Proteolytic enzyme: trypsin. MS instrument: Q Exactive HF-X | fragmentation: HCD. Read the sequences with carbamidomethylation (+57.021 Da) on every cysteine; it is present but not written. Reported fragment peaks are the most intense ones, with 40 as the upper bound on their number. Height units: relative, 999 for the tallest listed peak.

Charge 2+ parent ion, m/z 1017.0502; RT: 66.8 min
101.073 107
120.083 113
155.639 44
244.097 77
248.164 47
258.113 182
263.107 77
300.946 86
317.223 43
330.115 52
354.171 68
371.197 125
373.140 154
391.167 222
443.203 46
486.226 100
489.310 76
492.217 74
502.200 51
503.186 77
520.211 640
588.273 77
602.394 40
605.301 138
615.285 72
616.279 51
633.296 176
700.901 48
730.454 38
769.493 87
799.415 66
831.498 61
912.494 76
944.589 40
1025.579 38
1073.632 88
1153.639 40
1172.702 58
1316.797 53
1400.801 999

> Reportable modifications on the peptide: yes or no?
No modification to report.

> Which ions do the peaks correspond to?
y2+ +TK = 248.164, y4+ +LQ = 489.310, y5+ +I = 602.394, y6+ +Q = 730.454, y7+ +T = 831.498, y8+ +L = 944.589, y9+ +E = 1073.632, y10+ +V = 1172.702, y12+ +PM = 1400.801, y12++ = 700.901, b2+ +FD = 263.107, b3+ +Q = 391.167, b4+ +E = 520.211, b5+ +I = 633.296, b4-H2O+ = 502.200, b4-NH3+ = 503.186, b5-H2O+ = 615.285, a4+ = 492.217, a5+ = 605.301, DQ internal = 244.097, QE internal = 258.113, QEI internal = 371.197, DQE internal = 373.140, DQEI internal = 486.226, imm. Q = 101.073, imm. F = 120.083

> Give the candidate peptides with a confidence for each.
FDQEIPMVELTQILQTK
Certainty: confident, 99%